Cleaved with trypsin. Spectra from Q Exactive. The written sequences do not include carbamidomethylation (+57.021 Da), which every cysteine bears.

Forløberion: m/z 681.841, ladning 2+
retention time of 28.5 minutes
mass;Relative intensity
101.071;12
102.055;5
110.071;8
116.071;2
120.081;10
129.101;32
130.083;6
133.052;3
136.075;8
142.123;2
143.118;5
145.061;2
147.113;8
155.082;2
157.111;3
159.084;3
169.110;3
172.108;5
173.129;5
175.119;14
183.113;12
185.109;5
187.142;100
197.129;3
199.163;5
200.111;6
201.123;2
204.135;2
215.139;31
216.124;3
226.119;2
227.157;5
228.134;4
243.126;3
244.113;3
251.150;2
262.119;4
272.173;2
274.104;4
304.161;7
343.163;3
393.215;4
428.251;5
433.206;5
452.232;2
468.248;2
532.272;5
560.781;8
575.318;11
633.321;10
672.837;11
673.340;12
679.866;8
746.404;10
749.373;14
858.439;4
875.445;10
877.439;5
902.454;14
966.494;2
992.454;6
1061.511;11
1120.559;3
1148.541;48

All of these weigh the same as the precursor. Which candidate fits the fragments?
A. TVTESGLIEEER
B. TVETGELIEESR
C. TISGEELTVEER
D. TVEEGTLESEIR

Choose C, TISGEELTVEER.

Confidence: very high
Peak annotations: 187.142 (a2); 1148.541 (y10); 215.139 (b2); 175.119 (y1); 183.113 (int. IS-H2O); 673.340 (prec-H2O++ 13C); 1061.511 (y9); 672.837 (prec-H2O++); 633.321 (y5); 875.445 (y7); 746.404 (y6); 304.161 (y2); 433.206 (y3); 173.129 (int. IS-CO); 102.055 (imm E); 532.272 (y4); 274.104 (int. SGE); 197.129 (b2-H2O); 145.061 (int. SG); 201.123 (int. IS)